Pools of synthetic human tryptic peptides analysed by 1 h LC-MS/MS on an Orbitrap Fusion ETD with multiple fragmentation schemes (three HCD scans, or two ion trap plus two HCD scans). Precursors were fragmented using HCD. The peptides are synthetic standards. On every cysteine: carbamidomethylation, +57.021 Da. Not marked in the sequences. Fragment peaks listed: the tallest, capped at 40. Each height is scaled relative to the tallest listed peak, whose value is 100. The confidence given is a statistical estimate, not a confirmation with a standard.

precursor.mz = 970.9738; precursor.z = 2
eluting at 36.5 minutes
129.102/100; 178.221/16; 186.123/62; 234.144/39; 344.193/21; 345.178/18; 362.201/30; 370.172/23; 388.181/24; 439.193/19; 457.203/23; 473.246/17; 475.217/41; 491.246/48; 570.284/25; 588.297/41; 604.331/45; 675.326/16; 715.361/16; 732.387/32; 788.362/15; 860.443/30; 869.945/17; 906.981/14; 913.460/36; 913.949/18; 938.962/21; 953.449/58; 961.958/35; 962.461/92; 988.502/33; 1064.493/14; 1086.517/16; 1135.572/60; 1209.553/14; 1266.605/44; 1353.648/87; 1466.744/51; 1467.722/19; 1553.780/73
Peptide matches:
1. DSGKSLSMFQQQLEQSK, 99%
Formula: C81H133N23O30S
Mass error: +1.1 ppm
Matched intensity: 89%
Bonds covered: 14 of 16
Precursor neutral mass: 1939.933 Da
Order not fixed by the main ion series: G3-K4, S16-K17
Interpreted peaks:
y2 234.144
y3 362.201
y4 491.246
y5 604.331
y6 732.387
y7 860.443
y8 988.502
y9 1135.572
y10 1266.605
y11 1353.648
y12 1466.744
y13 1553.780
y15++ 869.945
y16++ 913.460
b4 388.181
b5 475.217
b6 588.297
b7 675.326
b9 953.449
b11 1209.553
y1-H2O 129.102
y3-H2O 344.193
y3-NH3 345.178
y6-NH3 715.361
b4-H2O 370.172
b5-H2O 457.203
b6-H2O 570.284
b8-H2O 788.362
parent-H2O++ 961.958
parent-NH3++ 962.461
GK internal 186.123